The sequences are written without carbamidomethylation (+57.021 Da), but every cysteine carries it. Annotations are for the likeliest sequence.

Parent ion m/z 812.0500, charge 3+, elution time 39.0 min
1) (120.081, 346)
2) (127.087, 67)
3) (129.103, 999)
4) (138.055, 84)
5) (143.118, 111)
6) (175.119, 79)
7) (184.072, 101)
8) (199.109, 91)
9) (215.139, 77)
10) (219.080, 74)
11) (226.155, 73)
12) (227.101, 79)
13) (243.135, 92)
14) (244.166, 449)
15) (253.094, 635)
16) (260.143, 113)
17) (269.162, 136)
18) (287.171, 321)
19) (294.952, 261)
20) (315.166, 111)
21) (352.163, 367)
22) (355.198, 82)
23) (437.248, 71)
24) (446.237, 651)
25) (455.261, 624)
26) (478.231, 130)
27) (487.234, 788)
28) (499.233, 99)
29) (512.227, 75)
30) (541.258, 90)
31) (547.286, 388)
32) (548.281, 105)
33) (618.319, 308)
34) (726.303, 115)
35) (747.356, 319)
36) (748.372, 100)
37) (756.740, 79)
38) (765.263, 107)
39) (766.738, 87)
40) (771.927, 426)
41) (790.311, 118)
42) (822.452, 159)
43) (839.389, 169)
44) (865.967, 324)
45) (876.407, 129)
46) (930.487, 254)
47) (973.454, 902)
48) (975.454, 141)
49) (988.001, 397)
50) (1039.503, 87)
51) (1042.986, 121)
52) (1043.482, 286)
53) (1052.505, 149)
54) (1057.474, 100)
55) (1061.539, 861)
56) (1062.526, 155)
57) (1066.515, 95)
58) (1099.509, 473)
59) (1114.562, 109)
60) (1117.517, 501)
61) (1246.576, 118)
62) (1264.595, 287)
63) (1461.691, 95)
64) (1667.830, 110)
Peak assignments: y1 +R 175.119; y4 +PSS 446.237; y5 +T 547.286; y6 +A 618.319; y7 +E 747.356; y8 +E 876.407; y9 +P 973.454; y9²⁺ 487.234; y11 +GS 1117.517; y12 +F 1264.595; b21²⁺ 1042.986; y9-H2O²⁺ 478.231; y11-H2O 1099.509; y12-H2O 1246.576; internal SNL 315.166; imm F 120.081; b21²⁺ 13C 1043.482
Assignment: AMKPPGGESSNLFGSPEEATPSSR as its M+1 isotope
Chance of being right: 0.80
Competing matches: AMKPPGGESSN[+0.9840]LFGSPEEATPSSR (confidence 0.10)
Deamidation and a 13C precursor both add about 1 Da.
From protein: Jupiter microtubule associated homolog 2 (JPT2, Q9H910)
Position in protein: 16-39
Neutral mass: 2433.128 Da (M+1 peak)

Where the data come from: The origin of the sample is Homo sapiens. Proteolytic enzyme: trypsin. Fragmentation by HCD.